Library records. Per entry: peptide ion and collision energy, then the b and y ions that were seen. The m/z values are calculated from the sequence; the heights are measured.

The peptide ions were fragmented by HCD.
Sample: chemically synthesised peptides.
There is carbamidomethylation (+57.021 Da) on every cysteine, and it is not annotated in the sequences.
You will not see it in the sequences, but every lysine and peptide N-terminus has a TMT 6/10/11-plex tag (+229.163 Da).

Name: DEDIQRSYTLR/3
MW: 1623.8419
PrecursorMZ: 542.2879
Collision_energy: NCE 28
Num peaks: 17
175.119 23 y1
288.203 1 y2
345.197 6 b1
389.251 3 y3
474.240 4 b2
493.759 6 b6(2+)
518.799 100 y8(2+)
552.314 3 y4
576.312 6 y9(2+)
589.267 67 b3
618.807 3 b8(2+)
639.346 8 y5
640.833 8 y10(2+)
669.330 11 b9(2+)
702.351 5 b4
725.872 11 b10(2+)
830.409 1 b5

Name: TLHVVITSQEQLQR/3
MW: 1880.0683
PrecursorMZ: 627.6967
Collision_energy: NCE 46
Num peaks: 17
175.119 18 y1
291.184 54 b3(2+)
303.178 4 y2
331.218 35 b1
340.718 9 b4(2+)
390.252 1 b5(2+)
444.302 100 b2
544.320 6 y4
581.361 60 b3
673.363 4 y5
680.429 7 b4
779.498 2 b5
801.421 3 y6
888.453 6 y7
989.501 8 y8
1102.585 5 y9
1201.654 2 y10

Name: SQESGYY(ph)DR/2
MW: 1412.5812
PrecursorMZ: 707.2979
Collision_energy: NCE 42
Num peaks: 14
175.119 100 y1
290.146 7 y2
317.202 27 b1
445.261 21 b2
533.176 6 y3
574.303 26 b3
661.335 12 b4
696.239 3 y4
718.357 36 b5
753.260 12 y5
840.292 22 y6
881.420 21 b6
1124.450 4 b7
1239.477 12 b8

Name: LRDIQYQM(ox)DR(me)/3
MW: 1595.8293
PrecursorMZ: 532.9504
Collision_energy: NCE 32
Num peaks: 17
189.135 100 y1
250.181 5 b2(2+)
304.162 7 y2
307.695 76 b3(2+)
364.237 5 b4(2+)
371.663 7 y5(2+)
428.266 23 b5(2+)
451.197 7 y3
509.798 22 b6(2+)
573.827 23 b7(2+)
579.255 16 y4
614.382 5 b3
647.345 6 b8(2+)
704.858 46 b9(2+)
742.319 19 y5
870.377 4 y6
983.461 5 y7

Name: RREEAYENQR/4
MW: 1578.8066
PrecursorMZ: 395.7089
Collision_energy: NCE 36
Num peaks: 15
175.119 34 y1
224.477 27 b3(3+)
267.491 100 b4(3+)
271.690 22 b2(2+)
291.170 18 b5(3+)
303.178 37 y2
345.524 14 b6(3+)
388.538 10 b7(3+)
400.732 73 b4(2+)
417.220 43 y3
436.251 37 b5(2+)
517.783 16 b6(2+)
546.263 20 y4
582.304 19 b7(2+)
709.326 3 y5